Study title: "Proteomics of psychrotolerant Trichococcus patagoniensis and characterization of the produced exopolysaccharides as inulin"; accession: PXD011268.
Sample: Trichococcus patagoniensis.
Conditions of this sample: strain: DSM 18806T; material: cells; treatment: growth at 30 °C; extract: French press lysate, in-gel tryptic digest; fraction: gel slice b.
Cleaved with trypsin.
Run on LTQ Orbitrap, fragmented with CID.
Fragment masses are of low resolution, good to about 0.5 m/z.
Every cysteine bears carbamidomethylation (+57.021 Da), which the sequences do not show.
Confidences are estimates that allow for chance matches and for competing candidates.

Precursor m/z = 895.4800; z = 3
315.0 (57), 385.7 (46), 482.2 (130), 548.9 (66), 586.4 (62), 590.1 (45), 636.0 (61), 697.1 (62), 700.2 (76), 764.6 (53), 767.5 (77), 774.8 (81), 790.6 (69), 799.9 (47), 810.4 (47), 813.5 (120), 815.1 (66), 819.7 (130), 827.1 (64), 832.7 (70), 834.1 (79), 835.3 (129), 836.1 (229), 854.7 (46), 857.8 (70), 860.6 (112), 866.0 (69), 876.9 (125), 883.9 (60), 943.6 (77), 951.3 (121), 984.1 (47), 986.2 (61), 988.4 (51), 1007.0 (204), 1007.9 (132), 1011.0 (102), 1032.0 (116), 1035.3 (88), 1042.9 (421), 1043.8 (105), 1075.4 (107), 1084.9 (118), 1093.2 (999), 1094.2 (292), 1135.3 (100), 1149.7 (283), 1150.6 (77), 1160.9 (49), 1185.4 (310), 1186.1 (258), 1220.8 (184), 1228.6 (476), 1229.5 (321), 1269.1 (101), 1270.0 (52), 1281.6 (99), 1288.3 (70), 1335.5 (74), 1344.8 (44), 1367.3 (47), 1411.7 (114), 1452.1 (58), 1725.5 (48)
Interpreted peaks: [(315.0, "b3"), (482.2, "b5-NH3"), (636.0, "y11(2+)"), (700.2, "y12(2+)"), (764.6, "y13(2+)"), (790.6, "y22(3+)"), (799.9, "y14(2+)"), (813.5, "y7"), (819.7, "y23(3+)"), (835.3, "y15(2+)"), (876.9, "b17-H2O(2+) or b17-NH3(2+)"), (1007.0, "y18(2+)"), (1042.9, "y19(2+)"), (1075.4, "b21-H2O(2+)"), (1084.9, "b21(2+)"), (1093.2, "y20(2+)"), (1149.7, "y21(2+)"), (1185.4, "y22(2+)"), (1228.6, "y23(2+)"), (1269.1, "b24(2+)")]
Sequence: NLSAITAEVDAAEQRAETLLANRVK with an M+1 precursor
How sure: low, 45%
Next best: N[Deamidated]LSAITAEVDAAEQRAETLLANRVK (low, 40%)
Protein's organism: Trichococcus patagoniensis | Measured neutral mass: 2683.418 Da (M+1 peak)